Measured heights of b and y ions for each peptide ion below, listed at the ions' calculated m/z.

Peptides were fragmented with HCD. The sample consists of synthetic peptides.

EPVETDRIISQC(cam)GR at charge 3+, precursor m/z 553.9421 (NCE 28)
(175.119 : 2) (y1);
(232.140 : 2) (y2);
(304.134 : 4) (y5 2+);
(360.677 : 2) (y6 2+);
(392.171 : 8) (y3);
(495.269 : 11) (y8 2+);
(520.230 : 11) (y4);
(552.783 : 28) (y9 2+);
(603.306 : 96) (y10 2+);
(607.262 : 70) (y5);
(667.828 : 100) (y11 2+);
(717.362 : 54) (y12 2+);
(720.346 : 14) (y6);
(765.888 : 3) (y13 2+);
(833.430 : 2) (y7)

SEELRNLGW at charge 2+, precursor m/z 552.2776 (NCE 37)
(205.097 : 55) (y1);
(217.082 : 61) (b2);
(262.119 : 50) (y2);
(346.124 : 17) (b3);
(365.180 : 2) (b6 2+);
(375.203 : 2) (y3);
(459.209 : 2) (b4);
(615.310 : 19) (b5);
(645.347 : 35) (y5);
(729.353 : 49) (b6);
(758.431 : 52) (y6);
(842.437 : 25) (b7);
(887.473 : 100) (y7);
(899.458 : 58) (b8);
(1016.516 : 4) (y8)

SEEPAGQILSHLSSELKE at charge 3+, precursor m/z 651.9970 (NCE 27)
(148.060 : 8) (y1);
(217.082 : 46) (b2);
(276.155 : 4) (y2);
(346.124 : 20) (b3);
(389.239 : 3) (y3);
(515.264 : 3) (y9 2+);
(571.806 : 4) (y10 2+);
(605.314 : 2) (y5);
(628.348 : 6) (y11 2+);
(692.346 : 3) (y6);
(720.888 : 6) (y13 2+);
(756.407 : 5) (y14 2+);
(804.933 : 34) (y15 2+);
(805.430 : 100) (y7);
(869.455 : 6) (y16 2+);
(1029.521 : 2) (y9)

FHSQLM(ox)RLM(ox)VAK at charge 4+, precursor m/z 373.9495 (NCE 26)
(147.113 : 54) (y1);
(218.150 : 33) (y2);
(285.135 : 84) (b2);
(317.218 : 18) (y3);
(331.858 : 12) (y8 3+);
(367.223 : 36) (y6 2+);
(372.167 : 24) (b3);
(374.544 : 12) (y9 3+);
(440.741 : 100) (y7 2+);
(497.283 : 22) (y8 2+);
(500.225 : 31) (b4);
(515.269 : 10) (b8 2+);
(613.309 : 10) (b5)

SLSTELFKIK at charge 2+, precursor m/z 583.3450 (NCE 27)
(147.113 : 11) (y1);
(201.123 : 49) (b2);
(260.197 : 8) (y2);
(288.155 : 11) (b3);
(388.292 : 8) (y3);
(389.247 : 2) (y6 2+);
(439.771 : 5) (y7 2+);
(483.287 : 60) (y8 2+);
(518.246 : 3) (b5);
(535.360 : 14) (y4);
(539.829 : 12) (y9 2+);
(631.330 : 2) (b6);
(648.444 : 16) (y5);
(777.487 : 18) (y6);
(878.535 : 25) (y7);
(906.493 : 2) (b8);
(965.567 : 100) (y8);
(1019.577 : 9) (b9)

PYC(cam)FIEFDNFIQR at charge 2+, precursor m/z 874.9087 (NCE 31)
(175.119 : 30) (y1);
(261.123 : 62) (b2);
(303.178 : 16) (y2);
(416.262 : 10) (y3);
(421.154 : 85) (b3);
(563.330 : 7) (y4);
(568.222 : 30) (b4);
(677.373 : 55) (y5);
(681.307 : 8) (b5);
(792.400 : 25) (y6);
(939.468 : 59) (y7);
(1068.511 : 100) (y8);
(1181.595 : 62) (y9);
(1328.663 : 45) (y10);
(1488.694 : 40) (y11);
(1651.757 : 10) (y12)

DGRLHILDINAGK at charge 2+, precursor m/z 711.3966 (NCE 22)
(147.113 : 14) (y1);
(204.134 : 14) (y2);
(275.171 : 11) (y3);
(329.157 : 4) (b3);
(389.214 : 10) (y4);
(442.241 : 4) (b4);
(460.751 : 4) (b8 2+);
(502.298 : 52) (y5);
(517.293 : 4) (b9 2+);
(574.315 : 12) (b10 2+);
(579.300 : 6) (b5);
(609.833 : 22) (b11 2+);
(617.325 : 10) (y6);
(638.344 : 19) (b12 2+);
(653.883 : 100) (y12 2+);
(692.384 : 10) (b6);
(730.409 : 5) (y7);
(805.468 : 9) (b7);
(843.493 : 5) (y8);
(920.495 : 47) (b8);
(1033.579 : 9) (b9);
(1147.622 : 11) (b10);
(1218.659 : 9) (b11);
(1275.680 : 6) (b12)

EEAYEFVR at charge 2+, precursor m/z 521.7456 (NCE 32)
(175.119 : 27) (y1);
(259.092 : 17) (b2);
(274.187 : 14) (y2);
(330.130 : 5) (b3);
(357.184 : 6) (y5 2+);
(421.256 : 63) (y3);
(550.298 : 100) (y4);
(713.362 : 57) (y5);
(784.399 : 73) (y6);
(913.441 : 5) (y7)

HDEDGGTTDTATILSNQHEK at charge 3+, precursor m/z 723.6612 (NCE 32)
(147.113 : 8) (y1);
(253.093 : 19) (b2);
(276.155 : 5) (y2);
(356.630 : 8) (b7 2+);
(371.678 : 4) (y6 2+);
(382.136 : 5) (b3);
(413.214 : 25) (y3);
(428.220 : 14) (y7 2+);
(464.668 : 8) (b9 2+);
(484.762 : 7) (y8 2+);
(497.163 : 24) (b4);
(515.191 : 32) (b10 2+);
(535.285 : 6) (y9 2+);
(541.273 : 8) (y4);
(570.804 : 5) (y10 2+);
(601.234 : 14) (b12 2+);
(611.206 : 17) (b6);
(655.316 : 21) (y5);
(712.253 : 27) (b7);
(714.318 : 5) (b14 2+);
(742.348 : 84) (y6);
(813.301 : 14) (b8);
(855.432 : 100) (y7);
(928.328 : 43) (b9);
(968.516 : 33) (y8);
(1029.376 : 15) (b10);
(1069.564 : 42) (y9);
(1100.413 : 18) (b11);
(1140.601 : 12) (y10);
(1201.460 : 20) (b12);
(1241.648 : 4) (y11)